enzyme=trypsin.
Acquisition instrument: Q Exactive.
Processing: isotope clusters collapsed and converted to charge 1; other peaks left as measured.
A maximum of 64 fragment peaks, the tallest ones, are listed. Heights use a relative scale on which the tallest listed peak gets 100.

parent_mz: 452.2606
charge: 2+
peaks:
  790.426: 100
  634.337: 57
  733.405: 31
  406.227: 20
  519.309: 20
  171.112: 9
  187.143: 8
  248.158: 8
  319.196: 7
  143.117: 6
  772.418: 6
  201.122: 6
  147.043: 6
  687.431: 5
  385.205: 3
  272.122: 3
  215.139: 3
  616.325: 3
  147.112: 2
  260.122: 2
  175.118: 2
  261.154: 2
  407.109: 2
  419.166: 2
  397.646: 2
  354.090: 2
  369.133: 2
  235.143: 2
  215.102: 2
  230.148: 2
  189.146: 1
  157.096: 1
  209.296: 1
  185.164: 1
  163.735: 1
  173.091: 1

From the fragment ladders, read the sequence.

Precursor neutral mass is 902.507 Da (m/z 452.2606, charge state 2+).

Stepping through the y ions from the C-terminus, beginning from water plus a proton (19.018):
y1 147.112: +128.094 = K
y2 248.158: +101.046 = T
y3 319.196: +71.038 = A
y4 406.227: +87.031 = S
y5 519.309: +113.082 = L/I
y6 634.337: +115.028 = D
y7 733.405: +99.068 = V
y8 790.426: +57.021 = G
From the last y ion to the whole peptide (MH+): 113.09 = L/I

b series from the N-terminal end, starting value H+ (1.007):
b2 171.112: +170.105 = a gap (could be A + V, or G + L/I, in either order)
b4 385.205: +214.093 = a gap (could be D + V, in either order)

It matches LGVDISATK, which is 902.507 Da by calculation. The masses do not tell L from I, so that choice is not read from the ladders.

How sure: 99%
Fragment assignments: a2 143.12 | y1 147.11 | int GV 157.10 | b2 171.11 | int AT 173.09 | int IS 201.12 | int VD 215.10 | y2-H2O 230.15 | y2 248.16 | int SAT 260.12 | int GVD 272.12 | y3 319.20 | b4 385.21 | y4 406.23 | y5 519.31 | y6-H2O 616.33 | y6 634.34 | y7 733.41 | y8-H2O 772.42 | y8 790.43